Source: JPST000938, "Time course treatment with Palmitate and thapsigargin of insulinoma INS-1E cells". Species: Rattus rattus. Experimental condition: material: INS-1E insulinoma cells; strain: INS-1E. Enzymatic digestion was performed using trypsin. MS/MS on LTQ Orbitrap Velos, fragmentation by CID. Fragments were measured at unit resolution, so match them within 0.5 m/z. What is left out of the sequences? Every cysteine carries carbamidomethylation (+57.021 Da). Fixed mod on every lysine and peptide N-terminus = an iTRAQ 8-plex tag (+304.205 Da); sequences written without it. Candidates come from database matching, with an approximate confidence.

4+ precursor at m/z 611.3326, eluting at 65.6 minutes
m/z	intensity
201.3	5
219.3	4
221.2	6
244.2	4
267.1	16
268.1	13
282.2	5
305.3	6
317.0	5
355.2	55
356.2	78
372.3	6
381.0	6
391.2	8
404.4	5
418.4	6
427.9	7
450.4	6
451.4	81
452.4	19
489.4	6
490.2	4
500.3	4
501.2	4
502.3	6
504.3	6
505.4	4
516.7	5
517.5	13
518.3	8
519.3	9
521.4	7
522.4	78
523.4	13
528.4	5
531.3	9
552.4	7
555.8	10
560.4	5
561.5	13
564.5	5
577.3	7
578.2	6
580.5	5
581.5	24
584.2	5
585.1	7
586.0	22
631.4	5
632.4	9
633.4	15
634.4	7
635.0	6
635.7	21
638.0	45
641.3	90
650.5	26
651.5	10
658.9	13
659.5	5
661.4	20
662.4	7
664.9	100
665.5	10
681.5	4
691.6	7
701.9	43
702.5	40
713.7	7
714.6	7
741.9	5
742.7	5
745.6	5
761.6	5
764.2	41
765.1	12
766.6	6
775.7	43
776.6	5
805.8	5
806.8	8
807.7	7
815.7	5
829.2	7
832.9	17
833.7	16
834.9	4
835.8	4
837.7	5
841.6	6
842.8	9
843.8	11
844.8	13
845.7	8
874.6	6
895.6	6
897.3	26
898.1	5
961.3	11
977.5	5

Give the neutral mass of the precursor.
2441.301 Da, from (m/z − 1.00728) × 4.

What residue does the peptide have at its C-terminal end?
K, lysine.

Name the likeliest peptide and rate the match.
- ISELREELQM[Oxidation]DQQAK (almost certain)

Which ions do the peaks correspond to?
641.3: y8 2+ | 451.4: y1 | 522.4: y2 | 638.0: b8 2+ | 701.9: b9 2+ | 775.7: b10 2+ | 650.5: y3 | 897.3: b12 2+ | 581.5: b7 2+ | 832.9: b11 2+ | 633.4: y3-NH3 | 523.4: y2 isotope | 961.3: b13 2+ | 651.5: y3 isotope | 632.4: y3-H2O or y8-H2O 2+ | 418.4: b1